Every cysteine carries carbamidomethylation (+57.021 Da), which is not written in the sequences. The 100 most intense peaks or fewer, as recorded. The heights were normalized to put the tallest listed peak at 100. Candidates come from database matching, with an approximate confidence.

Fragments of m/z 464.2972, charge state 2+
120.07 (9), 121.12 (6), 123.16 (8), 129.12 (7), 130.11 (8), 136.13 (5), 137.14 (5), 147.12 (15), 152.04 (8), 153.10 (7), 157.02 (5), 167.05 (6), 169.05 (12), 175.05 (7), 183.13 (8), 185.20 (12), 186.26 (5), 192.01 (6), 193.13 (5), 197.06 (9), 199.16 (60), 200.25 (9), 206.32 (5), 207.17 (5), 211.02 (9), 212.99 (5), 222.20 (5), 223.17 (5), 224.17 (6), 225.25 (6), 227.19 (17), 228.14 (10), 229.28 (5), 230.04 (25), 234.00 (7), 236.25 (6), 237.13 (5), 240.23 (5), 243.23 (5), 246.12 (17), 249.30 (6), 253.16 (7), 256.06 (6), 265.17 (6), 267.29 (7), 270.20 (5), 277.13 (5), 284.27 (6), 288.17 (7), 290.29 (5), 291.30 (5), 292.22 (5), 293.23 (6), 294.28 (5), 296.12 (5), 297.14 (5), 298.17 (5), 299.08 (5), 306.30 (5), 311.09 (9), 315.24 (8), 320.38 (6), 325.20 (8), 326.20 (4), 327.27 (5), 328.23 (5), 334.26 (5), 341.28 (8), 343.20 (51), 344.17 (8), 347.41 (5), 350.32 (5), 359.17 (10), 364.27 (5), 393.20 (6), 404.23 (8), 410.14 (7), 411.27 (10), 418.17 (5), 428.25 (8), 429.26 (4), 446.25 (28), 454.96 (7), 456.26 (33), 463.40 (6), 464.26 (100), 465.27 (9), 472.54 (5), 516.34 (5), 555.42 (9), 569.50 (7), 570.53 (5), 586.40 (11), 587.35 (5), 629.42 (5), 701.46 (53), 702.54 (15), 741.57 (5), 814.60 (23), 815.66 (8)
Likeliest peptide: LLDNLLVK [99%]
Molecular formula: C43H78N10O12; Monoisotopic mass: 926.5801 Da; Precursor mass error: -0.2 ppm; Backbone bonds with an ion: 6 of 7; Protein match: ATP-dependent zinc metalloprotease FtsH (ftsH, P57462); Measured neutral mass: 926.580 Da; Order not fixed by the main ion series: none
What each peak is: 199.16 a2 | 701.46 y6 | 456.26 b4 | 814.60 y7 | 246.12 y2 | 227.19 b2 | 147.12 y1 | 702.54 y6+i | 586.40 y5 | 815.66 y7+i | 341.28 y3-H2O | 130.11 y1-NH3 | 129.12 y1-H2O | 587.35 y5+i

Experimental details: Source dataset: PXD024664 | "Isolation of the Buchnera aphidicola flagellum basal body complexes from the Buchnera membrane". Biological source: Buchnera aphidicola str. APS (Acyrthosiphon pisum). Conditions of this sample: strain: APS (symbiont of Acyrthosiphon pisum); material: Buchnera cells isolated from pea aphids; host: Acyrthosiphon pisum line LSR1, 4th instar. Digestion protease: trypsin. Instrument for these spectra: Orbitrap Fusion. The fragment scans are low resolution (about ±0.5 m/z).